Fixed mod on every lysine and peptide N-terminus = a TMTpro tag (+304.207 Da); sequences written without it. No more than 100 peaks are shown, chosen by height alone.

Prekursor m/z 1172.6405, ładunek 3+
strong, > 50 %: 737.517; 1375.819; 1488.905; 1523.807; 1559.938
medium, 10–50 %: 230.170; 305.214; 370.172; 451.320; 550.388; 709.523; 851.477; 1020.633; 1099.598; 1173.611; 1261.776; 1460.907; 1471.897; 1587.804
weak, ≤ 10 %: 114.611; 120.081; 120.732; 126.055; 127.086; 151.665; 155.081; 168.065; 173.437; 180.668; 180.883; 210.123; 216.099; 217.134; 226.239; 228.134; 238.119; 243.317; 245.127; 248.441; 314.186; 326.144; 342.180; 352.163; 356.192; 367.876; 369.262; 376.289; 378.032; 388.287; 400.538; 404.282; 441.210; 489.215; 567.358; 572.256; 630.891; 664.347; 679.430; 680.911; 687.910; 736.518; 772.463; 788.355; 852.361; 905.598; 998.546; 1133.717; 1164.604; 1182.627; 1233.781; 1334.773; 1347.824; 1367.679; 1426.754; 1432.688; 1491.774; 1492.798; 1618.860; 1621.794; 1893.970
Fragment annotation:
  120.081 F immonium
  127.086 internal PG-CO
  155.081 internal PG
  216.099 internal TN
  217.134 internal PF-CO
  228.134 internal NL
  245.127 internal PF
  305.214 intact tag
  342.180 internal PPF
  356.192 internal LQN
  369.262 b1²⁺
  370.172 internal PGTN
  451.320 y1
  489.215 internal PPFM(ox)
  550.388 y2
  567.358 b5²⁺
  679.430 y3
  709.523 a1
  737.517 b1
  851.477 y5
  905.598 b3
  998.546 y6
  1020.633 b4
  1099.598 y7
  1133.717 b5
  1182.627 y8-CH4SO
  1233.781 a6
  1261.776 b6
  1347.824 a7
  1375.819 b7
  1426.754 y10-CH4SO
  1460.907 a8
  1488.905 b8
  1523.807 y11-CH4SO
  1559.938 b9
  1587.804 y11
Likeliest peptide: KPADLQNLAPGTNPPFM(ox)TFDGEVK (confidence 0.99)
Theoretical neutral mass: 3514.8952 Da | Precursor mass error: +1.3 ppm | Share of listed intensity explained: 75% | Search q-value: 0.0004 | Source protein: Chloride intracellular channel protein 6 (Clic6, Q8BHB9) | Protein positions: 406-429 | Taxon: Mus musculus | Observed mass: 3514.900 Da | Order not shown by the fragments: P2-A3, P10-N13, P14-M17, D20-G21

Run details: Species sampled: Mus musculus. Sample details: strain: C57BL/6J; genotype: wild type; mixed in run: ages 6, 15, 24 and 30 months. Proteolysis was carried out with trypsin. The spectra were recorded on Orbitrap Fusion Lumos.